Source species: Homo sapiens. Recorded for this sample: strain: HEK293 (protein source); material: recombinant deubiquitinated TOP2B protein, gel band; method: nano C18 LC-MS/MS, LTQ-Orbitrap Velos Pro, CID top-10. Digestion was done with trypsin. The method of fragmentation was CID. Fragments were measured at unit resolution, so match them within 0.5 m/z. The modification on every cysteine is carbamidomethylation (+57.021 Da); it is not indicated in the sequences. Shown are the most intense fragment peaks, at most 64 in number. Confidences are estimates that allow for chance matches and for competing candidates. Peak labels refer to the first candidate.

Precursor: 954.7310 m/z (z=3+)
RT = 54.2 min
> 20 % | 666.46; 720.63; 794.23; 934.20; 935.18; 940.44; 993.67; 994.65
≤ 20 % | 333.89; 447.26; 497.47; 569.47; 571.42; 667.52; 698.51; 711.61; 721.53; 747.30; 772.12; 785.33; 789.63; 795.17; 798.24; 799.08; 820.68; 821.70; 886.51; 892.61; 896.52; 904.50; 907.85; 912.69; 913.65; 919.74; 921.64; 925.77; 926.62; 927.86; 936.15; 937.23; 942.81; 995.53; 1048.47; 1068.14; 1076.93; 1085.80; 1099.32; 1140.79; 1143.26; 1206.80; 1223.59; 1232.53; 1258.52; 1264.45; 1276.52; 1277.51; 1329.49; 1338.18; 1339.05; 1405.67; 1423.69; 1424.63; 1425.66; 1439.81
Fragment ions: 569.47 y5; 666.46 y6; 333.89 y6++; 993.67 y9; 497.47 y9++; 1140.79 y10; 1439.81 y13; 720.63 y13++; 794.23 y14++; 1206.80 y21++; 1264.45 y22++; 1276.52 b11; 1423.69 b12; 1099.32 b19++; 711.61 y13-H2O++; 1258.52 b11-H2O; 1405.67 b12-H2O; 667.52 y6 M+1; 994.65 y9 M+1; 1277.51 b11 M+1; 1424.63 b12 M+1
Candidate: TSFDQDSDVDIFPSDFPTEPPSLPR with an iron(III) ion in place of three protons (+52.911 Da); the site is not settled [weak, 40%]